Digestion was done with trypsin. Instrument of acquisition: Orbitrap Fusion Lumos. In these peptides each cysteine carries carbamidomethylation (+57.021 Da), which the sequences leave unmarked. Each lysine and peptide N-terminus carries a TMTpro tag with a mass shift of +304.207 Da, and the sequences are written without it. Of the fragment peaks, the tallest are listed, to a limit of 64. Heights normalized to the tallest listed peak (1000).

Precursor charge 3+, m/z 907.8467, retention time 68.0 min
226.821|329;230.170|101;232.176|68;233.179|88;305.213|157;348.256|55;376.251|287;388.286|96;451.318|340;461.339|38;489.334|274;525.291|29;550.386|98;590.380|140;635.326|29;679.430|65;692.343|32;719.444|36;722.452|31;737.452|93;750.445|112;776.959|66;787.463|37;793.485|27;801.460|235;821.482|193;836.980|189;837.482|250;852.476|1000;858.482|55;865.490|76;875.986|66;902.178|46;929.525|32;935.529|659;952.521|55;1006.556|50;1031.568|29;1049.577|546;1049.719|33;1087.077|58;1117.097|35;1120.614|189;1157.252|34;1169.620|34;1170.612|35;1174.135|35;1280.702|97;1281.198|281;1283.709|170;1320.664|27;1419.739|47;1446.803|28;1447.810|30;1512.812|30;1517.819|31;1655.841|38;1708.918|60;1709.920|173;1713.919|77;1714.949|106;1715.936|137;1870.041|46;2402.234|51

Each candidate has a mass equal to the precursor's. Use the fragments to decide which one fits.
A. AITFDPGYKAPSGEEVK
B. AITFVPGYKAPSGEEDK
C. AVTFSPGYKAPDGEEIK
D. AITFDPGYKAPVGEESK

Answer: A
b and y ion matches: 21 for A, 7 for B, 2 for C and 19 for D.

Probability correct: 0.99
Peak identities:
852.48	b5
935.53	y12++
1049.58	y7
451.32	y1
376.25	b1
489.33	b2
837.48	b10++ M+1
801.46	b9++
821.48	internal PGYKA
836.98	b10++
1120.61	y8
305.21	intact tag
590.38	b3
750.45	internal PGYK
550.39	y2
737.45	b4
865.49	y5
776.96	y9++
679.43	y3
348.26	a1
952.52	y6
1006.56	b7
1870.04	y12
902.18	prec-NH3+++
461.34	a2
719.44	b4-H2O
1117.10	y15++
1169.62	b8
525.29	y7++
1031.57	y7-H2O